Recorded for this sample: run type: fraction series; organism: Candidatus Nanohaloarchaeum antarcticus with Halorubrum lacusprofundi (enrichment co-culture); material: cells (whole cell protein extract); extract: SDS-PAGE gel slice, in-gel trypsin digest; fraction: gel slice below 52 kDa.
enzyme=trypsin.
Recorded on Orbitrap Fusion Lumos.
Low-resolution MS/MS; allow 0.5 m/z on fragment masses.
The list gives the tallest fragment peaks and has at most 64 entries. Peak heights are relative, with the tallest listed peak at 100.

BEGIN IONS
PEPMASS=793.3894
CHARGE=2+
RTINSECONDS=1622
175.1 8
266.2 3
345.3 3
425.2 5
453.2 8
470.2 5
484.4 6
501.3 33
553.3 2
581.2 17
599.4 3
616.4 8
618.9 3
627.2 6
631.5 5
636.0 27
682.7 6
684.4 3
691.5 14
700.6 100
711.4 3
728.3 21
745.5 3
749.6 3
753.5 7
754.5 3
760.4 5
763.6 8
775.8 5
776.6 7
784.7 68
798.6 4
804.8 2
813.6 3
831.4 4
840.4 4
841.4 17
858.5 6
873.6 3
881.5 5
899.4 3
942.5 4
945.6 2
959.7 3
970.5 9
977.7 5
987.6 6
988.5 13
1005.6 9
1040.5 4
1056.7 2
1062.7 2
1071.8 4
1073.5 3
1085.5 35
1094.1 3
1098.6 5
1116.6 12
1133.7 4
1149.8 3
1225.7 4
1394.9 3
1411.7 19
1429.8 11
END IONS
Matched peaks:
- 175.1: y1 +R
- 501.3: y4 +GLR
- 616.4: y5 +D
- 745.5: y6 +E
- 858.5: y7 +I
- 1005.6: y8 +F
- 1133.7: y9 +Q
- 636.0: y10²⁺ +H
- 700.6: y11²⁺ +E
- 453.2: b4
- 581.2: b5 +Q
- 728.3: b6 +F
- 841.4: b7 +I
- 970.5: b8 +E
- 1085.5: b9 +D
- 1411.7: b12 +GLR
- 484.4: y4-NH3
- 599.4: y5-NH3
- 840.4: y7-H2O
- 987.6: y8-H2O
- 988.5: y8-NH3
- 1116.6: y9-NH3
- 691.5: y11-H2O²⁺
- 711.4: b6-NH3
- 425.2: a4
- 553.3: a5
- 942.5: a8
- 784.7: prec-H2O²⁺
Top hit: ADEHQFIEDGLRR
Assignment confidence: high
Mods: none
Monoisotopic mass: 1584.7645 Da
Precursor mass error: -0.1 ppm
Explained intensity: 76%
Cleavages seen: 9 of 12
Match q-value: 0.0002
Order not fixed by the main ion series: A1-D2, G10-R12